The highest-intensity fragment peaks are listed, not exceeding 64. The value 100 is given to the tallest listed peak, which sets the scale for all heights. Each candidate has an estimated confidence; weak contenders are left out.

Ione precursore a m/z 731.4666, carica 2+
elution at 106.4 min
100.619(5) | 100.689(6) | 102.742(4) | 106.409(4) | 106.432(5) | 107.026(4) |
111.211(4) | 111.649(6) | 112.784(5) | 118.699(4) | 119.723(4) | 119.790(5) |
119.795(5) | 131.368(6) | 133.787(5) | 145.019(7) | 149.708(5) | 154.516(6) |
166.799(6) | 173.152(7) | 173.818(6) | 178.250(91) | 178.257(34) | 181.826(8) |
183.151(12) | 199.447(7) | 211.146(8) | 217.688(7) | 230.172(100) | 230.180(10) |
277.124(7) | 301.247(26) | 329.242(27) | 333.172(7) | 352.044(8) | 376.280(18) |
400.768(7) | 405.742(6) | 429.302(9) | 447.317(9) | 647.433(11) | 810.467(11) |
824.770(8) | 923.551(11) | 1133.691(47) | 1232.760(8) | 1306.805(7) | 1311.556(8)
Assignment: [+229.1629]-VPILM[+31.9898]LSAK[+229.1629], 0.75 or [+229.1629]-VPIIM[+31.9898]LSAK[+229.1629], 0.15
These differ only by I and L, which have the same mass.
Ion assignments under the best match:
m/z 230.172: intact tag
m/z 301.247: a1
m/z 329.242: b1
m/z 376.280: y1
m/z 405.742: y5²⁺
m/z 447.317: y2
m/z 647.433: y4
m/z 810.467: y5
m/z 923.551: y6
m/z 1133.691: y8

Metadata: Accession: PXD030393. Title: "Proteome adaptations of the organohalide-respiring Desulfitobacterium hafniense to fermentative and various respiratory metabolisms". Taxon: Desulfitobacterium hafniense DCB-2. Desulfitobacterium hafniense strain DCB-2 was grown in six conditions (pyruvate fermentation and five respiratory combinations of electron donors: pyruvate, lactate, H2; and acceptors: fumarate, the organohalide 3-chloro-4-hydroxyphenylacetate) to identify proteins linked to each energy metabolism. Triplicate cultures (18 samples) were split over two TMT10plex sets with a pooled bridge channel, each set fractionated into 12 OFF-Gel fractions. Recorded for this sample: strain: DCB-2; material: cells; extract: OFF-Gel peptide fraction; fraction: 12. Peptides were produced with trypsin as the protease. Fragmentation: HCD; instrument: Orbitrap Fusion Lumos.